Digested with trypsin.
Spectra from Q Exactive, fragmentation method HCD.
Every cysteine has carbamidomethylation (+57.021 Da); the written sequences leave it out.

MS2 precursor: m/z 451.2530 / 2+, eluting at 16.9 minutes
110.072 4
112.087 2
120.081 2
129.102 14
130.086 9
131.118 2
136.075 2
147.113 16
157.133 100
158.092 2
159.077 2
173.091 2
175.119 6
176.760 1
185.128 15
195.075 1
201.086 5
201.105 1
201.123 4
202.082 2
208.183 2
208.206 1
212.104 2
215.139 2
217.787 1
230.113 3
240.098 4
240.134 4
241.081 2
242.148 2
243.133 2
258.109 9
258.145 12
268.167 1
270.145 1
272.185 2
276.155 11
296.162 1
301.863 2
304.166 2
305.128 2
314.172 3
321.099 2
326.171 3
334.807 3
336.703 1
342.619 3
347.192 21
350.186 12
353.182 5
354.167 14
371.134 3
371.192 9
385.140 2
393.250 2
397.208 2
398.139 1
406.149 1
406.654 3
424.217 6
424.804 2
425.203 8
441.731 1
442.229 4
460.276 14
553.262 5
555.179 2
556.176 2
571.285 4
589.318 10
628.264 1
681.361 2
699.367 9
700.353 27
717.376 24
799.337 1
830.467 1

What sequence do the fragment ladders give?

The precursor ion (m/z 451.2530, charge 2+) has a neutral mass of 900.491 Da.

The y-ion series, read from the C-terminus, with a start of 19.018 (water plus a proton):
y1 147.113: +128.095 = K
y2 276.155: +129.042 = E
y3 347.192: +71.037 = A
y4 460.276: +113.084 = L/I
y5 589.318: +129.042 = E
y6 717.376: +128.058 = Q
y7 830.467: +113.091 = L/I
What remains between the final y ion and the whole peptide (MH+)? 71.03 = A

Stepping through the b ions from the N-terminus, beginning from a proton (1.007):
b2 185.128: +184.121 = a gap that fits A + L/I (order open)
b4 442.229: +257.101 = a gap that fits A + W, or C(+57.02) + P, or E + Q (order open)

So the match is AIQELAEK, and its mass works out to 900.492 Da. These steps cannot tell L from I.

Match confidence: near certain
Annotated peaks:
m/z 147.113: y1
m/z 276.155: y2
m/z 347.192: y3
m/z 460.276: y4
m/z 589.318: y5
m/z 717.376: y6
m/z 830.467: y7
m/z 185.128: b2
m/z 442.229: b4
m/z 129.102: y1-H2O
m/z 130.086: y1-NH3
m/z 258.145: y2-H2O
m/z 699.367: y6-H2O
m/z 700.353: y6-NH3
m/z 350.186: y6-H2O(2+)
m/z 296.162: b3-NH3
m/z 424.217: b4-H2O
m/z 425.203: b4-NH3
m/z 157.133: a2
m/z 173.091: AE-CO internal
m/z 201.086: AE internal
m/z 215.139: EL-CO internal
m/z 230.113: QE-CO internal
m/z 240.098: QE-H2O internal
m/z 242.148: IQ internal
m/z 243.133: EL internal
m/z 258.109: QE internal
m/z 314.172: ELA internal
m/z 353.182: IQE-H2O internal
m/z 371.192: IQE internal